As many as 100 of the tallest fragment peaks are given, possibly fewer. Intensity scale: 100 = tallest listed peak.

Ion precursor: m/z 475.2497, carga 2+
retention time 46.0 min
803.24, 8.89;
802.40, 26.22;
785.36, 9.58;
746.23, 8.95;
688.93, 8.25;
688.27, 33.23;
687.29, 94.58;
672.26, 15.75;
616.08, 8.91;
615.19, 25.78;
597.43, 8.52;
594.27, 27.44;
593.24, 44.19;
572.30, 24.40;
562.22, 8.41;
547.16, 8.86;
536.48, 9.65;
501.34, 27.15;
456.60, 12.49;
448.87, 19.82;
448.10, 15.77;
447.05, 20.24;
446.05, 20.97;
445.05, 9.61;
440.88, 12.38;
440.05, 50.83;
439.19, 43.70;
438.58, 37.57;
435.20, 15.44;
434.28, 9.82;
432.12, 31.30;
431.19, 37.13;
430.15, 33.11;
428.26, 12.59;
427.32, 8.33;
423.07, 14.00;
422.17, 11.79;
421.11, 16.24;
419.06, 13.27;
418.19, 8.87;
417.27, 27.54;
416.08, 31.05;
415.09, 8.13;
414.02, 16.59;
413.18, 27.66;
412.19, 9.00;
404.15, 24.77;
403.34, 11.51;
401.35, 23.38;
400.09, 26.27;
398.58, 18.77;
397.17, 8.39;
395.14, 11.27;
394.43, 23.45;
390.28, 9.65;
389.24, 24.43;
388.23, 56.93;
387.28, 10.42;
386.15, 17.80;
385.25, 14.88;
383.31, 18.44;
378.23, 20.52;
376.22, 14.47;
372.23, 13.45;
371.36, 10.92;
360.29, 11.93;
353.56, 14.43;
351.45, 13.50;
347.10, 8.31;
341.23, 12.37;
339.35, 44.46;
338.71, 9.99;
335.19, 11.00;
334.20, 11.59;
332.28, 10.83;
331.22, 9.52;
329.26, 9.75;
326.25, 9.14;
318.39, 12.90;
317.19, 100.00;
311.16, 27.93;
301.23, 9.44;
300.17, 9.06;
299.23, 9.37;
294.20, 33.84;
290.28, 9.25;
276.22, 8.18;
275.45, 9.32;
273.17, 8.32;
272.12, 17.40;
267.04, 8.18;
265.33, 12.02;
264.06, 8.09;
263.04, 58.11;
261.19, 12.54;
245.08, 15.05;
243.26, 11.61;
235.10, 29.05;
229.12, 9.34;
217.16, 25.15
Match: FN(deam)DALALGK
Match confidence: near certain, 99%
Not ruled out: none
Modified residues: deamidation on N2 | Error: -7.2 ppm | Matched intensity: 26% | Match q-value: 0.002 | Protein match: Long-chain-fatty-acid--CoA ligase (fadD-I, Q88EB7) | Location: 187-195 | Observed mass: 948.485 Da | Residues the ladder does not order: L7-K9
Ions assigned: [(317.19, "y3"), (687.29, "y7"), (263.04, "b2"), (388.23, "y4"), (688.27, "y7 iso1"), (235.10, "a2"), (501.34, "y5"), (802.40, "y8"), (572.30, "y6"), (245.08, "b2-H2O"), (785.36, "b8-H2O or y8-NH3"), (299.23, "y3-H2O"), (803.24, "y8 iso1"), (562.22, "b5")]

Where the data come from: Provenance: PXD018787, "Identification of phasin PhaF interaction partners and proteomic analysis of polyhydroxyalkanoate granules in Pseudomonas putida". Sample organism: Pseudomonas putida KT2440. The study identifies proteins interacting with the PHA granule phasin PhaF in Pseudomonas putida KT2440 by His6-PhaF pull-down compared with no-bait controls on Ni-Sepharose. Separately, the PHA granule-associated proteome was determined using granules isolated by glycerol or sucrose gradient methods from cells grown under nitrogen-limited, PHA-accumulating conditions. Proteins were subjected to digestion with trypsin. Instrument and fragmentation method: LTQ Orbitrap Velos, CID. Fragment tolerance: 0.5 m/z.